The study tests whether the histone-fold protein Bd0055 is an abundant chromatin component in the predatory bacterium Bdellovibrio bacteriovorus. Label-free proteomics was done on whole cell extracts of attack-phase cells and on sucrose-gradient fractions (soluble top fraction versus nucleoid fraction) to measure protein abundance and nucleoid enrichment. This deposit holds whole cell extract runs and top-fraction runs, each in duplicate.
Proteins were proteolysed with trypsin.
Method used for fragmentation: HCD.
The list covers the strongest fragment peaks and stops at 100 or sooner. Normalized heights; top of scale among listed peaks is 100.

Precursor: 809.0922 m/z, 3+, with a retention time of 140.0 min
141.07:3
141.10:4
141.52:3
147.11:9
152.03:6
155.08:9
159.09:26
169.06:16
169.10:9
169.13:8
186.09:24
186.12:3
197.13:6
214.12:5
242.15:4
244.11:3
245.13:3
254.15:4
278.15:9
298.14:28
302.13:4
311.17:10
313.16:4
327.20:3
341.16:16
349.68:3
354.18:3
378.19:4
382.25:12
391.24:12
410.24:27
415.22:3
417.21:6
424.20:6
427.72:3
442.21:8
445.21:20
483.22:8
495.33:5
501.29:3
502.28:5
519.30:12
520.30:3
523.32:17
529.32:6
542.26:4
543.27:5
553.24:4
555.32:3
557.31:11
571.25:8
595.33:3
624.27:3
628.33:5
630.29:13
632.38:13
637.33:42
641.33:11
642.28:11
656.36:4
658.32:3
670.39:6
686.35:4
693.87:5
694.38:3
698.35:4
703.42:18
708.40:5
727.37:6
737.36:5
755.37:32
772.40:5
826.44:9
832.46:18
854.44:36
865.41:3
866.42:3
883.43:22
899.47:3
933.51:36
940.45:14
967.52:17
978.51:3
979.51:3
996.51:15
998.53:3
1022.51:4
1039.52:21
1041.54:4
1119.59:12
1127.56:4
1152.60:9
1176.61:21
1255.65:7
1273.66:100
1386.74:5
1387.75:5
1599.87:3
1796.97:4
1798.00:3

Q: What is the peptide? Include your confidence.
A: GQPAEFPVGGVIPGWTEALQLMK
Confidence in the match: very high, 99%

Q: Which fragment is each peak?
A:
ion	m/z
y11	1273.66
y11++	637.33
y8	933.51
internal PAE	298.14
internal PVGGV	410.24
imm(W)	159.09
b2	186.09
b9	883.43
y10	1176.61
b11	1039.52
internal PAEF	445.21
y7	832.46
y6	703.42
internal PVGGVI	523.32
b2-NH3	169.06
internal PGW	341.16
b10	940.45
b6	630.29
y5	632.38
y9	1119.59
y3	391.24
internal PGWTEA	642.28
internal PAEFPV	641.33
internal PVGG	311.17
b12	1152.60
internal PA	169.10
internal PG	155.08
y1	147.11
y2	278.15
internal PGWT	442.21
b5	483.22
internal PGWTE	571.25
internal PV-CO	169.13
y11-H2O	1255.65
internal PV	197.13
y11-H2O++	628.33
internal VGG	214.12
y12++	693.87
y12 isotope	1387.75
y12	1386.74
internal LQ	242.15
internal PA-CO	141.10
internal PAEFP	542.26
internal PVG	254.15
internal TEA	302.13
b4	354.18
y15	1599.87
y4-H2O	501.29
b9-H2O	865.41
internal TEAL	415.22
internal GGVI	327.20
internal FP	245.13
internal GW	244.11